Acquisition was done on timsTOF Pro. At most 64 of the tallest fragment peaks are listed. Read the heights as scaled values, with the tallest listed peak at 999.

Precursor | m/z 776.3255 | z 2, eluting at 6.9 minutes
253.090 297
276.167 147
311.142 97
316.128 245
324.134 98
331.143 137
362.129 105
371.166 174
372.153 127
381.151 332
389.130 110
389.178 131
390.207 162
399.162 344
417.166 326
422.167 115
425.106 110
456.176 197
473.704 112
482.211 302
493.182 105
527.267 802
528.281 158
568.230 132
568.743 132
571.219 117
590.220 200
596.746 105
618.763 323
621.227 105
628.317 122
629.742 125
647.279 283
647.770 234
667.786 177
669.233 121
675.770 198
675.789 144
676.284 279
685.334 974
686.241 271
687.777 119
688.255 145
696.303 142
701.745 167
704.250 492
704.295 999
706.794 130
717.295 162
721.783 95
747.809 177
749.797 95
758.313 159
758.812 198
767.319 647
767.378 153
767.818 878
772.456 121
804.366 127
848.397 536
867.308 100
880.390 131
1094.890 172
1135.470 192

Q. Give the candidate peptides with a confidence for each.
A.
- GSGGGTGDDYGTHNTR [99%]

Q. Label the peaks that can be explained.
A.
y2 276.167
b5 316.128
internal TGDD 389.130
a6 389.178
y3 390.207
b6-H2O 399.162
b6 417.166
b7-H2O 456.176
y8-NH3++ 473.704
y8++ 482.211
y4 527.267
b8-H2O 571.219
y11++ 618.763
y5 628.317
b14-H2O++ 629.742
y12++ 647.279
y13++ 675.789
y6 685.334
b9-H2O 686.241
b9 704.250
y14++ 704.295
y15++ 747.809
precursor-H2O++ 767.319
precursor-NH3++ 767.818
y7 848.397
b10 867.308
y10 1135.470